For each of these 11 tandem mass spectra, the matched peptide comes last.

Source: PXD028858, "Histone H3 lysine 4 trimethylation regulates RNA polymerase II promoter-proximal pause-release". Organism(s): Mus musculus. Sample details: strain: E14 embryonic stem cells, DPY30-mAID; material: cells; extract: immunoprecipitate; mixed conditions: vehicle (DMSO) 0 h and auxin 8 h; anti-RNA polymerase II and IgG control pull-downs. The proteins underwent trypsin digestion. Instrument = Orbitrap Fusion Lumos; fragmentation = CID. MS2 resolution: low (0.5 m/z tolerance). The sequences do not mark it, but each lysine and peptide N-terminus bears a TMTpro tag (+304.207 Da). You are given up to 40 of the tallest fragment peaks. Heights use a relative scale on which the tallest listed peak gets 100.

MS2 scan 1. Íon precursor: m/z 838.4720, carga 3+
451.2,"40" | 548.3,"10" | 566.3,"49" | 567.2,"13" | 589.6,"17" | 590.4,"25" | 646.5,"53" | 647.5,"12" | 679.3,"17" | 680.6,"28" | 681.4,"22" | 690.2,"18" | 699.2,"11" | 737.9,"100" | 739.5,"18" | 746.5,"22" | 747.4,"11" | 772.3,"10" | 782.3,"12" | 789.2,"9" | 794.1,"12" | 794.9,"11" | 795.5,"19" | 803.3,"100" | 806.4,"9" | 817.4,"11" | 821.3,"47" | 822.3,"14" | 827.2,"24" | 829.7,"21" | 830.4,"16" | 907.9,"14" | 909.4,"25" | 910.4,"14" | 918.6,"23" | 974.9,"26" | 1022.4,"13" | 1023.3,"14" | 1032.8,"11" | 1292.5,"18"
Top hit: VDTM[Oxidation]IVQAISLLDDLDK
Est. probability: 0.90
PTMs: oxidation on M4
Molecular formula: C98[13C]14H191N21[15N]4O36S
Calculated mass: 2512.3955 Da
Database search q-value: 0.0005
Protein match: Nucleolar protein 58 (Nop58, Q6DFW4)
Residues the ladder does not order: V1-I5, V6-A8
Ions assigned: [(451.2, "y1+"), (566.3, "y2+"), (679.3, "y3+"), (909.4, "y5+"), (1022.4, "y6+"), (817.4, "y12++"), (589.6, "b8++"), (646.5, "b9++"), (690.2, "b10++"), (746.5, "b11++"), (803.3, "b12++"), (974.9, "b15++"), (548.3, "y2-H2O+"), (794.1, "b12-H2O++ or y4+"), (567.2, "y2+ iso1"), (910.4, "y5+ iso1")]

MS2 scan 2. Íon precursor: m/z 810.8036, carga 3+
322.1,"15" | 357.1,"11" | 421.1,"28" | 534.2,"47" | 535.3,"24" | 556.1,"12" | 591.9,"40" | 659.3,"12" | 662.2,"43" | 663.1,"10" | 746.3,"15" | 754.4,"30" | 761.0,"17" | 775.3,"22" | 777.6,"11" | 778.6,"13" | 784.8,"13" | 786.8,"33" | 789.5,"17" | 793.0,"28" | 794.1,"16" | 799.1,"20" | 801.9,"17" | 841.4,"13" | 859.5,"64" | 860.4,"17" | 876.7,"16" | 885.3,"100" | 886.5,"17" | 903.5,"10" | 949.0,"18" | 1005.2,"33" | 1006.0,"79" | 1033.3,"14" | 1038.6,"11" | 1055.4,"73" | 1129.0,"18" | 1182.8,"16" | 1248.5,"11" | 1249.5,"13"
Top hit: LLGASLPLLSEEQLQLVM[Oxidation]R
Est. probability: 0.99
PTMs: oxidation on M18
Molecular formula: C102[13C]7H189N25[15N]2O32S
Calculated mass: 2429.3888 Da
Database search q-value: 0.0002
Protein match: Myb-binding protein 1A (Mybbp1a, Q7TPV4)
Residues the ladder does not order: L1-A4, P7-L9, S10-E12
Ions assigned: [(322.1, "y2+"), (421.1, "y3+"), (534.2, "y4+"), (662.2, "y5+"), (775.3, "y6+"), (903.5, "y7+"), (1248.5, "y10+"), (786.8, "y13++"), (659.3, "b4+"), (746.3, "b5+"), (859.5, "b6+"), (1182.8, "b9+"), (591.9, "b9++"), (885.3, "b14++"), (949.0, "b15++"), (1006.0, "b16++"), (1055.4, "b17++"), (1129.0, "b18++"), (841.4, "b6-H2O+"), (663.1, "y5+ iso1"), (860.4, "b6+ iso1")]

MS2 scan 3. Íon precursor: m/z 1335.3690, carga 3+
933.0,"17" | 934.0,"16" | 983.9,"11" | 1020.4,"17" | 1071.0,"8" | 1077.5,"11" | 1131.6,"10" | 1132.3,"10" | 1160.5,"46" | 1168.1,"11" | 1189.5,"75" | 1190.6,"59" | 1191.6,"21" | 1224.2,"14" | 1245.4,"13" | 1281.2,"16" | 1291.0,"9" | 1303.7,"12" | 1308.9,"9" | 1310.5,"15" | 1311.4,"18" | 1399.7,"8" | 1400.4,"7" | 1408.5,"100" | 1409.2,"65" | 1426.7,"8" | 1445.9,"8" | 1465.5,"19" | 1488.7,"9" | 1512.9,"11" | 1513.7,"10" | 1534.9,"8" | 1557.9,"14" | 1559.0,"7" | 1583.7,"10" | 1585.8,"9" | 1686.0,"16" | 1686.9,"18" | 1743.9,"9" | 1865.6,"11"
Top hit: VSLGDTAQIPSALQGPQATPLAASDPSDSAATTEK
Est. probability: 0.90
PTMs: only the fixed ones
Molecular formula: C159[13C]14H285N41[15N]4O62
Calculated mass: 4003.0883 Da
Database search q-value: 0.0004
Protein match: Partner of Y14 and mago (Pym1, Q8CHP5)
Residues the ladder does not order: V1-I9, P10-L13, P16-A18, P20-A22, S24-D25, P26-K35
Ions assigned: [(1310.5, "y10+"), (1512.9, "y12+"), (1583.7, "y13+"), (933.0, "y16++"), (983.9, "y17++"), (1131.6, "y20++"), (1160.5, "y21++"), (1224.2, "y22++"), (1408.5, "y26++"), (1189.5, "b9+"), (1557.9, "b13+"), (1686.0, "b14+"), (1020.4, "b18++"), (1071.0, "b19++"), (1426.7, "b12-H2O+"), (1190.6, "b9+ iso1"), (1513.7, "y12+ iso1"), (1559.0, "b13+ iso1"), (1686.9, "b14+ iso1")]

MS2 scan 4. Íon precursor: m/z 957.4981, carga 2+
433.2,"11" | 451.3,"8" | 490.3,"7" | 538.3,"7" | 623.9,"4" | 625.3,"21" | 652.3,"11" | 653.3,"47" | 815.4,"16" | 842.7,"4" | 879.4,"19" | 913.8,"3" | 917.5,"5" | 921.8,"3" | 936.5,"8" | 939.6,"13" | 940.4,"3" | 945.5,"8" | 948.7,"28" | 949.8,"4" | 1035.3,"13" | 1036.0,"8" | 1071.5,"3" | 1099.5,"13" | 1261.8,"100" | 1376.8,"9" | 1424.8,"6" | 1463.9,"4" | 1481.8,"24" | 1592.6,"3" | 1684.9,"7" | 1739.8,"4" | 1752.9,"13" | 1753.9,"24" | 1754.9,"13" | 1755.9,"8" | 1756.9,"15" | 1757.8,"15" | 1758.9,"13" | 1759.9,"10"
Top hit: QGYPEGYYNSK
Est. probability: 0.99
PTMs: only the fixed ones
Molecular formula: C75[13C]14H130N16[15N]4O26
Calculated mass: 1912.9816 Da
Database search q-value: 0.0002
Protein match: Protein transport protein Sec16A (Sec16a, E9QAT4)
Residues the ladder does not order: P4-E5
Ions assigned: [(451.3, "y1+"), (538.3, "y2+"), (652.3, "y3+"), (815.4, "y4+"), (1035.3, "y6+"), (1261.8, "y8+"), (1424.8, "y9+"), (1481.8, "y10+"), (433.2, "b1+"), (490.3, "b2+"), (653.3, "b3+"), (879.4, "b5+"), (936.5, "b6+"), (1099.5, "b7+"), (1376.8, "b9+"), (625.3, "a3+"), (1071.5, "a7+"), (948.7, "p-H2O++")]

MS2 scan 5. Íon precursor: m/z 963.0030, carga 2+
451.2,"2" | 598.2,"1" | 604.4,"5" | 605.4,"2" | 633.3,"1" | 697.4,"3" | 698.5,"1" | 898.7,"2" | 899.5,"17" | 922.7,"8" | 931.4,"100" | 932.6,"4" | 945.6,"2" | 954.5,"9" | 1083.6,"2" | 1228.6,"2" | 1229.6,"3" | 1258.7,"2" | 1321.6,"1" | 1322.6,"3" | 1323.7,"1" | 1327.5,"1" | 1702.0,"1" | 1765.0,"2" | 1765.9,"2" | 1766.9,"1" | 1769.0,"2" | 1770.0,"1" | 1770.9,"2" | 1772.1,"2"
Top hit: ALDTM[Oxidation]NFDVM[Oxidation]K
Est. probability: 0.90
PTMs: oxidation on M5 and oxidation on M10
Molecular formula: C71[13C]14H139N15[15N]4O26S2
Calculated mass: 1923.9931 Da
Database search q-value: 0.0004
Protein match: Polyadenylate-binding protein (Pabpc4, Q6PHQ9)
Residues the ladder does not order: A1-D3, T4-D8, V9-M10
Ions assigned: [(451.2, "y1+"), (697.4, "y3+"), (604.4, "b3+"), (1228.6, "b8+"), (605.4, "b3+ iso1"), (698.5, "y3+ iso1")]

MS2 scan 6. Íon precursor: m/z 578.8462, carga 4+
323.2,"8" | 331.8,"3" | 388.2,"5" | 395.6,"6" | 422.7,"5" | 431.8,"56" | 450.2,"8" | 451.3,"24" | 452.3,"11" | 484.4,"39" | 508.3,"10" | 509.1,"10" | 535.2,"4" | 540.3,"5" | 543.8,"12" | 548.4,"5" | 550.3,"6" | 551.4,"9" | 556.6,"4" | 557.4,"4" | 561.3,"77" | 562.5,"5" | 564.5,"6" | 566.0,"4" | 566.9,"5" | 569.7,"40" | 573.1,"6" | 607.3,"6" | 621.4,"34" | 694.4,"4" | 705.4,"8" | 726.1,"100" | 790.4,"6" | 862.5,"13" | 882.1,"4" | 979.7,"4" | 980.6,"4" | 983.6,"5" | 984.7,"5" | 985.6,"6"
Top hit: EDLQLDKPASGVK
Est. probability: 0.99
PTMs: only the fixed ones
Molecular formula: C84[13C]21H177N19[15N]6O31
Calculated mass: 2311.3569 Da
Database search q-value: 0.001
Protein match: General transcription factor II-I (Gtf2i, Q9ESZ8)
Residues the ladder does not order: E1-Q4, D6-K7, P8-A9
Ions assigned: [(451.3, "y1+"), (550.3, "y2+"), (607.3, "y3+"), (694.4, "y4+"), (862.5, "y6+"), (431.8, "y6++"), (705.4, "y8++"), (508.3, "y9+++"), (790.4, "b4+"), (726.1, "b7++"), (882.1, "b11++"), (422.7, "y6-H2O++")]

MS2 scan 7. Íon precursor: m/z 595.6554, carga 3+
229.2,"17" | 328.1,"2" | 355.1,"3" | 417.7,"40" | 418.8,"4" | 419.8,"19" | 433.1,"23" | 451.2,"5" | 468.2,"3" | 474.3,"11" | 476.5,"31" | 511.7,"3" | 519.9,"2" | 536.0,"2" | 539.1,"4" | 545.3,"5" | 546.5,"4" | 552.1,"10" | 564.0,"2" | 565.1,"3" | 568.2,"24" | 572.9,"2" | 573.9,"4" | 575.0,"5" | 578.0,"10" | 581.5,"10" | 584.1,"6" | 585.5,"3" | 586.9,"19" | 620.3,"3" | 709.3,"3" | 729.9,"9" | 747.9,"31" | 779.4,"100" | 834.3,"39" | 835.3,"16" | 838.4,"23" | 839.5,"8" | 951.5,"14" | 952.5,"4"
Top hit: YQLEIPENFATR
Est. probability: 0.90
PTMs: only the fixed ones
Molecular formula: C75[13C]7H126N18[15N]2O24
Calculated mass: 1783.9429 Da
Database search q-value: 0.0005
Protein match: DNA mismatch repair protein Msh6 (Msh6, P54276)
Residues the ladder does not order: Q2-L3, P6-R12
Ions assigned: [(834.3, "y7+"), (417.7, "y7++"), (474.3, "y8++"), (468.2, "b1+"), (709.3, "b3+"), (838.4, "b4+"), (419.8, "b4++"), (951.5, "b5+"), (476.5, "b5++"), (568.2, "a2+"), (835.3, "y7+ iso1"), (839.5, "b4+ iso1"), (952.5, "b5+ iso1")]

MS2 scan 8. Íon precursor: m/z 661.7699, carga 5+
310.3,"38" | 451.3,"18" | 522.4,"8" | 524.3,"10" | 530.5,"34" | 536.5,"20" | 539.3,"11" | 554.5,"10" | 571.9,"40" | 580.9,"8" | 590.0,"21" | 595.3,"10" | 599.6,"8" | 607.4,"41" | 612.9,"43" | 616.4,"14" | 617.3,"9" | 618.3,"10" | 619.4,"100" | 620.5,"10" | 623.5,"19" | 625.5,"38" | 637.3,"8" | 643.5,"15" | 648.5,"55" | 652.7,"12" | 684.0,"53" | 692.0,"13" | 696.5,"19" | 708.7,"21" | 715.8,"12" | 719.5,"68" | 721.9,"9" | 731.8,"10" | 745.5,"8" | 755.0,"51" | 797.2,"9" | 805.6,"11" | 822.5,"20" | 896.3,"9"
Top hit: AFLADPSAFAAAAPAAAATTAAPAAAAAPAK
Est. probability: 0.90
PTMs: only the fixed ones
Molecular formula: C138[13C]14H240N34[15N]4O43
Calculated mass: 3303.8113 Da
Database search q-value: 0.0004
Protein match: Large ribosomal subunit protein uL10 (Rplp0, P14869)
Residues the ladder does not order: A1-D5, P6-A18, P23-A28
Ions assigned: [(451.3, "y1+"), (522.4, "y2+"), (619.4, "y3+"), (310.3, "y3++"), (536.5, "y9++"), (571.9, "y10++"), (607.4, "y11++"), (708.7, "y13++"), (822.5, "b5+"), (618.3, "b3-H2O+"), (620.5, "y3+ iso1")]

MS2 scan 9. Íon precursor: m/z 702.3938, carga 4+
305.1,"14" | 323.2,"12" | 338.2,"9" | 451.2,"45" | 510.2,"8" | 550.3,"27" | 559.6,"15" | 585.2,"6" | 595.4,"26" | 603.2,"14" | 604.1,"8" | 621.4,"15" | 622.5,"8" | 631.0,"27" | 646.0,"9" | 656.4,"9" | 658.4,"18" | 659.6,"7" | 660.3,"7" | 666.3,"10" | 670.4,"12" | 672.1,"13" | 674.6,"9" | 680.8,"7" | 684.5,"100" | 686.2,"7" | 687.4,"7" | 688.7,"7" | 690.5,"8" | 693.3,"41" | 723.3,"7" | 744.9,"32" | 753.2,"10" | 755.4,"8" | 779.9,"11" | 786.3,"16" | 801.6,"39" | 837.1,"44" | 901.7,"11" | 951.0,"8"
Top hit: EETPEEVAAEVLAEVITAAVK
Est. probability: 0.90
PTMs: only the fixed ones
Molecular formula: C112[13C]14H210N24[15N]4O42
Calculated mass: 2805.5509 Da
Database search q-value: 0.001
Protein match: A-kinase anchor protein 8 (Akap8, Q9DBR0)
Residues the ladder does not order: E1-V11, I16-A18
Ions assigned: [(451.2, "y1+"), (550.3, "y2+"), (621.4, "y3+"), (660.3, "y10++"), (744.9, "b11++"), (801.6, "b12++"), (837.1, "b13++"), (901.7, "b14++"), (951.0, "b15++"), (686.2, "b10-H2O++"), (603.2, "y9++ or y3-H2O+"), (622.5, "y3+ iso1")]

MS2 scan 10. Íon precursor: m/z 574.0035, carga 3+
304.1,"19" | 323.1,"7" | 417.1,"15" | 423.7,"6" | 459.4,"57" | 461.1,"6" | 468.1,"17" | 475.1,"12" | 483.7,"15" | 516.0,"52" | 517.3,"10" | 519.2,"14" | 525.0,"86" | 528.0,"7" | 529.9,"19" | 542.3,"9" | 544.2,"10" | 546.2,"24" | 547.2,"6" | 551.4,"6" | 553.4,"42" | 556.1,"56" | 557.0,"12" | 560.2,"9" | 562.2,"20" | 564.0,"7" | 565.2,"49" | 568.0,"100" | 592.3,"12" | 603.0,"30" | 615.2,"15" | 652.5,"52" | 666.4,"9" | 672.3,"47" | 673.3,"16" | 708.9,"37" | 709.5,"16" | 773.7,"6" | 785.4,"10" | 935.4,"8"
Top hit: VDFPTAIGVVLER
Est. probability: 0.99
PTMs: only the fixed ones
Molecular formula: C73[13C]7H131N17[15N]2O22
Calculated mass: 1718.9892 Da
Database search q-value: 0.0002
Protein match: Actin-like protein 6A (Actl6a, Q9Z2N8)
Residues the ladder does not order: V1-D2, P4-A6, E12-R13
Ions assigned: [(304.1, "y2+"), (417.1, "y3+"), (615.2, "y5+"), (672.3, "y6+"), (785.4, "y7+"), (528.0, "y10++"), (519.2, "b2+"), (666.4, "b3+"), (935.4, "b6+"), (468.1, "b6++"), (525.0, "b7++"), (553.4, "b8++"), (603.0, "b9++"), (652.5, "b10++"), (708.9, "b11++"), (592.3, "y11-H2O++"), (459.4, "b6-H2O++"), (544.2, "b8-H2O++"), (516.0, "y4+ or b7-H2O++"), (568.0, "p-H2O+++"), (673.3, "y6+ iso1")]

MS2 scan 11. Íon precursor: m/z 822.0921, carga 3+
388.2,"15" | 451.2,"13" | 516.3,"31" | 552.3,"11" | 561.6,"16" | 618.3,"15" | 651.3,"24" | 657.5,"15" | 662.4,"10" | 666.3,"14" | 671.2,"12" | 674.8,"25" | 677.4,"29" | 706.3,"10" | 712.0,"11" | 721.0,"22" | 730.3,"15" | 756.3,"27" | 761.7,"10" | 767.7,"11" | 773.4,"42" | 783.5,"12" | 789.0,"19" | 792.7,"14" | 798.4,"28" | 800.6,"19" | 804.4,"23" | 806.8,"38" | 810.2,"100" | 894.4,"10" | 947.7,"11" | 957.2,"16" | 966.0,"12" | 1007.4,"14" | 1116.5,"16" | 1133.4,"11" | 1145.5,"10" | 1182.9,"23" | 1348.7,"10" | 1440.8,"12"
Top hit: NM[Oxidation]IEAGDALIYM[Oxidation]EPEK
Est. probability: 0.90
PTMs: oxidation on M2 and oxidation on M12
Molecular formula: C95[13C]14H176N20[15N]4O35S2
Calculated mass: 2463.2522 Da
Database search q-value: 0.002
Protein match: Leucine--tRNA ligase, cytoplasmic (Lars1, Q6ZPT2)
Residues the ladder does not order: N1-L9, Y11-M12, P14-E15
Ions assigned: [(451.2, "y1+"), (677.4, "y3+"), (806.8, "y4+"), (1116.5, "y6+"), (618.3, "b9++"), (1348.7, "b10+"), (674.8, "b10++"), (894.4, "b13++"), (1007.4, "b15++"), (651.3, "a3+")]